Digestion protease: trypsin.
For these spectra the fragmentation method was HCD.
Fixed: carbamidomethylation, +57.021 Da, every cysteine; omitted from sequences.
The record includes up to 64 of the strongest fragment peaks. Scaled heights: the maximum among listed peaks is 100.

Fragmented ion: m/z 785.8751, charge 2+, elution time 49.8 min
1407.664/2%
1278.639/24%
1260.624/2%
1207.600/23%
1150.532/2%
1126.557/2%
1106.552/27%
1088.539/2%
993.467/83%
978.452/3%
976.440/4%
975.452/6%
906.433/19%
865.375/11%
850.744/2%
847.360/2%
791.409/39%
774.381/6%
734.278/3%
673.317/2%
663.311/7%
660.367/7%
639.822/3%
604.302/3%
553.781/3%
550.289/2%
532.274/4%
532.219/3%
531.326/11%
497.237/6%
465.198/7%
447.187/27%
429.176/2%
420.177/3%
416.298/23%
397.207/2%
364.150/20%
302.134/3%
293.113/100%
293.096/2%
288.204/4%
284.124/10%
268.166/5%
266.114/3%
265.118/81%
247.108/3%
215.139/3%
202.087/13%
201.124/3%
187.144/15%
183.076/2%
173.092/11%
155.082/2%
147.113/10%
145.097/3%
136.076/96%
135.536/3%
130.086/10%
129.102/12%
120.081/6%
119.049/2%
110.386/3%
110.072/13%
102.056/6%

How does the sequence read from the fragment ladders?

For the precursor at m/z 785.8751 in charge state 2+, the neutral mass is 1569.736 Da.

The y ions, taken from the C-terminus, build up from water plus a proton (19.018):
y1 147.113: +128.095 = K
y3 416.298: +269.185 = perhaps L/I + R (order unknown)
y4 531.326: +115.028 = D
y5 660.367: +129.041 = E
y6 791.409: +131.042 = M
y7 906.433: +115.024 = D
y8 993.467: +87.034 = S
y9 1106.552: +113.085 = L/I
y10 1207.600: +101.048 = T
y11 1278.639: +71.039 = A
Difference between MH+ and the last y ion: 292.10 = perhaps E + Y (order unknown)

Take a proton (1.007) as the start and read the b series from the N-terminus:
b2 293.113: +292.106 = perhaps E + Y (order unknown)
b3 364.150: +71.037 = A
b4 465.198: +101.048 = T

What the steps support is [gap 292.106]ATLSDMED[gap 269.185]K; they leave the rest open. Mass does not tell L from I, so L stands for either.

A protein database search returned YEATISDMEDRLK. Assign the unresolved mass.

- YE: calculated 292.106, observed 292.106
- RL: calculated 269.185, observed 269.185
Its calculated mass is 1569.734 Da, and the precursor gives 1569.736.

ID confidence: 99%
Interpreted peaks:
ion	m/z
y1 +K	147.113
y3 +RL	416.298
y4 +D	531.326
y5 +E	660.367
y6 +M	791.409
y7 +D	906.433
y8 +S	993.467
y8^2+	497.237
y9 +I	1106.552
y9^2+	553.781
y10 +T	1207.600
y10^2+	604.302
y11 +A	1278.639
y11^2+	639.822
b2 +YE	293.113
b3 +A	364.150
b4 +T	465.198
y1-H2O	129.102
y1-NH3	130.086
y6-NH3	774.381
y8-H2O	975.452
y8-NH3	976.440
y9-H2O	1088.539
y11-H2O	1260.624
b4-H2O	447.187
a2	265.118
int AT-CO	145.097
int AT-H2O	155.082
int AT	173.092
int TI-CO	187.144
int IS	201.124
int TI	215.139
int EAT-H2O	284.124
int EAT	302.134
int MEDR	532.219
E immonium	102.056
Y immonium	136.076